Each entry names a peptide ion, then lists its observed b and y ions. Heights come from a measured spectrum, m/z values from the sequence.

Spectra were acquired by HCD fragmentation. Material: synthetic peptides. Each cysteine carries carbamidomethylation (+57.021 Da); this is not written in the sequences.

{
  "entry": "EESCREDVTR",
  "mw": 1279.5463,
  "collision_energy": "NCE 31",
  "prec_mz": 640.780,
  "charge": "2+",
  "peaks": [[175.1190, 49, "y1"], [259.0925, 10, "b2"], [276.1666, 17, "y2"], [375.2350, 100, "y3"], [490.2620, 13, "y4"], [511.7378, 74, "y8++"], [576.2591, 58, "y9++"], [619.3046, 17, "y5"], [662.2562, 6, "b5"], [906.3258, 70, "b7"], [1106.4419, 14, "b9"]]
}

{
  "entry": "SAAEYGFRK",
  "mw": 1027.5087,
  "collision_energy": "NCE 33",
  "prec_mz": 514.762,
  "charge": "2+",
  "peaks": [[147.1128, 2, "y1"], [159.0764, 69, "b2"], [230.1135, 35, "b3"], [303.2139, 3, "y2"], [335.6872, 16, "y5++"], [359.1561, 12, "b4"], [400.2085, 8, "y6++"], [435.7271, 32, "y7++"], [450.2823, 6, "y3"], [471.2456, 13, "y8++"], [507.3038, 60, "y4"], [670.3671, 100, "y5"], [799.4097, 52, "y6"], [870.4468, 68, "y7"], [882.4105, 1, "b8"], [941.4839, 3, "y8"]]
}

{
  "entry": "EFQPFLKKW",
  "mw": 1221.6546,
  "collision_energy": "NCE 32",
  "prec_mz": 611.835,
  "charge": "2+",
  "peaks": [[205.0972, 27, "y1"], [277.1183, 16, "b2"], [333.1921, 28, "y2"], [405.1768, 16, "b3"], [409.7498, 23, "y6++"], [461.2871, 29, "y3"], [574.3712, 13, "y4"], [721.4396, 8, "y5"], [762.3821, 4, "b6"], [818.4923, 100, "y6"], [1018.5720, 6, "b8"]]
}

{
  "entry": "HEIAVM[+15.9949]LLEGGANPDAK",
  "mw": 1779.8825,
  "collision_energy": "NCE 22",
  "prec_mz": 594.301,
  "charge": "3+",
  "peaks": [[147.1128, 2, "y1"], [218.1499, 3, "y2"], [349.1705, 73, "b6++"], [365.1799, 1, "y8++"], [380.1928, 1, "b3"], [405.7126, 81, "b7++"], [429.7012, 6, "y9++"], [430.2296, 17, "y4"], [451.2299, 2, "b4"], [462.2546, 57, "b8++"], [486.2433, 8, "y10++"], [526.7759, 17, "b9++"], [542.7853, 3, "y11++"], [544.2725, 8, "y5"], [550.2984, 14, "b5"], [555.2866, 9, "b10++"], [583.7974, 7, "b11++"], [615.3097, 8, "y6"], [616.3030, 3, "y12++"], [619.3159, 2, "b12++"], [672.3311, 23, "y7"], [697.3338, 55, "b6"], [729.3526, 100, "y8"], [810.4178, 86, "b7"], [858.3952, 97, "y9"], [923.5019, 15, "b8"], [971.4792, 11, "y10"], [1052.5444, 2, "b9"], [1084.5634, 4, "y11"]]
}

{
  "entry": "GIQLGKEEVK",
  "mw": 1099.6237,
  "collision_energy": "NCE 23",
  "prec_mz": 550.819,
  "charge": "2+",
  "peaks": [[147.1128, 26, "y1"], [171.1128, 23, "b2"], [246.1812, 77, "y2"], [299.1714, 65, "b3"], [375.2238, 6, "y3"], [412.2554, 13, "b4"], [465.7664, 100, "y8++"], [504.2664, 4, "y4"], [522.3084, 5, "y9++"], [632.3614, 16, "y5"], [689.3828, 79, "y6"], [726.4145, 12, "b7"], [802.4669, 62, "y7"], [855.4570, 80, "b8"], [930.5255, 26, "y8"], [954.5255, 30, "b9"]]
}

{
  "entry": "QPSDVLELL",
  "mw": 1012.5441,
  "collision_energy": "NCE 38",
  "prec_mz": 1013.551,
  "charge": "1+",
  "peaks": [[132.1019, 100, "y1"], [226.1186, 100, "b2"], [245.1860, 100, "y2"], [313.1506, 100, "b3"], [428.1776, 100, "b4"], [527.2460, 100, "b5"], [769.3727, 50, "b7"], [882.4567, 100, "b8"]]
}

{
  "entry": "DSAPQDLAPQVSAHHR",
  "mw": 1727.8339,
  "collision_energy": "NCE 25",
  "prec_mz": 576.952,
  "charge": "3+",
  "peaks": [[203.0663, 7, "b2"], [274.1034, 5, "b3"], [466.2465, 12, "y8++"], [501.7650, 9, "y9++"], [558.3071, 7, "y10++"], [607.3059, 5, "y5"], [615.8206, 16, "y11++"], [679.8499, 12, "y12++"], [706.3743, 2, "y6"], [728.3762, 100, "y13++"], [763.8948, 9, "y14++"], [931.4857, 7, "y8"]]
}

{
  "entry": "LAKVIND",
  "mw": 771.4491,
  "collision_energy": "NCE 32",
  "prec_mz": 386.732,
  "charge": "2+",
  "peaks": [[134.0448, 53, "y1"], [185.1284, 23, "b2"], [248.0877, 47, "y2"], [313.2234, 21, "b3"], [361.1718, 20, "y3"], [412.2918, 100, "b4"], [460.2402, 5, "y4"], [525.3759, 18, "b5"], [588.3351, 39, "y5"], [659.3723, 53, "y6"]]
}

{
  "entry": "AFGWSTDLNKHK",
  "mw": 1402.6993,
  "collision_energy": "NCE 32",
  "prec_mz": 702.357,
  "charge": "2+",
  "peaks": [[147.1128, 19, "y1"], [219.1128, 38, "b2"], [276.1343, 26, "b3"], [284.1717, 30, "y2"], [412.2667, 10, "y3"], [462.2136, 10, "b4"], [471.7538, 11, "y8++"], [526.3096, 12, "y4"], [549.2456, 3, "b5"], [564.7935, 15, "y9++"], [593.3042, 34, "y10++"], [639.3937, 18, "y5"], [666.8384, 15, "y11++"], [754.4206, 19, "y6"], [855.4683, 34, "y7"], [942.5003, 100, "y8"], [1128.5796, 13, "y9"], [1185.6011, 44, "y10"], [1257.6011, 5, "b11"]]
}

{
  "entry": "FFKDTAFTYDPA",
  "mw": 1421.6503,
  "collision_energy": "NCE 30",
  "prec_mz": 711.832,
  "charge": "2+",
  "peaks": [[187.1077, 100, "y2"], [302.1347, 14, "y3"], [423.2391, 2, "b3"], [538.2660, 5, "b4"], [639.3137, 3, "b5"], [710.3508, 8, "b6"], [857.4192, 9, "b7"], [958.4669, 7, "b8"], [1121.5303, 4, "b9"], [1236.5571, 24, "b10"]]
}

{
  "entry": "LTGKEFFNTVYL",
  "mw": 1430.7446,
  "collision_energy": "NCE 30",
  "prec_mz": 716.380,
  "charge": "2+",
  "peaks": [[132.1019, 4, "y1"], [215.1390, 15, "b2"], [272.1605, 2, "b3"], [295.1652, 100, "y2"], [394.2336, 2, "y3"], [400.2554, 2, "b4"], [469.2425, 6, "b8++"], [519.7664, 20, "b9++"], [529.2980, 5, "b5"], [609.3137, 3, "y10++"], [676.3665, 9, "b6"], [823.4349, 13, "b7"], [937.4778, 11, "b8"], [1038.5255, 21, "b9"], [1137.5939, 29, "b10"], [1217.6201, 2, "y10"]]
}